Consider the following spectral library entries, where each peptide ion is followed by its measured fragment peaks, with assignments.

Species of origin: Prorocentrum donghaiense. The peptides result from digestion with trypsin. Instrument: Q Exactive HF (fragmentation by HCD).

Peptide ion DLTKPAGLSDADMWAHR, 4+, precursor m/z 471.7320
104.05 14 imm M
110.07 14 imm H
120.08 23
127.09 2
129.10 78
129.11 3 imm R
130.07 3
130.09 3
136.08 4
138.09 3
141.10 22 internal PA-CO
143.12 9 internal GL-CO
147.11 2
156.10 8
157.06 4
159.08 4 internal DA-CO
159.09 27 imm W
161.97 2
165.74 2
166.09 3
169.10 9 internal PA
170.06 2
171.11 4 internal GL
175.07 4 internal SD-CO
175.12 26 y1
183.11 8
185.13 2
185.17 2
187.07 3 internal DA
191.12 4
199.18 2
201.12 100 a2
203.07 14 internal SD
207.11 2
212.14 3 internal TK-H2O
217.09 2
226.12 20 internal PAG
229.12 11 b2
230.15 11 internal TK
237.12 2
274.10 3 internal SDA
285.14 2
295.15 2 y2-NH3
302.10 4 internal DAD
304.38 8
309.19 3
311.21 11
312.18 15 y2
339.20 3 internal PAGL
354.21 4 internal KPAG
383.21 30 y3
455.26 3
467.29 2
509.78 2
569.29 25 y4
700.33 16 y5
727.32 4
815.36 9 y6
886.40 7 y7
1001.42 3 y8
1088.45 12 y9
1834.99 2
ID confidence: almost certain

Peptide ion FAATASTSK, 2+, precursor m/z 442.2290
103.05 2
120.08 100 imm F
129.10 3 y1-H2O
145.10 2
147.11 2 y1
155.08 1
191.12 35 a2
219.11 22 b2
220.39 1
226.12 2
234.14 5 y2
304.37 2
313.15 1
335.19 3 y3
396.19 1
422.22 5 y4
481.12 1
493.26 6 y5
594.31 8 y6
595.31 1
647.34 4 y7-H2O
665.34 23 y7
736.38 8 y8
ID confidence: almost certain

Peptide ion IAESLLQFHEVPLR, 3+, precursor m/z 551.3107
101.07 19 imm Q
102.06 9 imm E
107.86 4
110.07 8 imm H
120.08 100 imm F
129.06 4
129.10 35
130.09 20
134.99 5
136.08 38
145.10 5
147.11 29
157.13 42 a2
166.09 5
166.97 7
173.13 8
175.12 18 y1
176.11 23
185.13 32 b2
187.14 8
199.18 78
201.09 6
201.12 6
207.11 21
210.01 15
211.18 5
215.14 14
219.31 5
221.13 23
227.18 17
229.12 4
231.09 6
241.08 7
243.13 5
249.12 6
259.09 8
288.20 5 y2
294.18 10
304.37 15
312.15 6
330.17 4
355.20 4
371.56 4
385.26 8 y3
423.26 6
478.08 5
479.26 15
484.32 8 y4
496.09 5
613.37 8 y5
616.32 5
623.60 4
703.35 27
740.39 5
750.42 10 y6
816.44 17
851.43 6
852.49 6
863.44 6
897.49 16 y7
1025.55 10 y8
1166.47 5
1218.22 4
1616.30 5
ID confidence: almost certain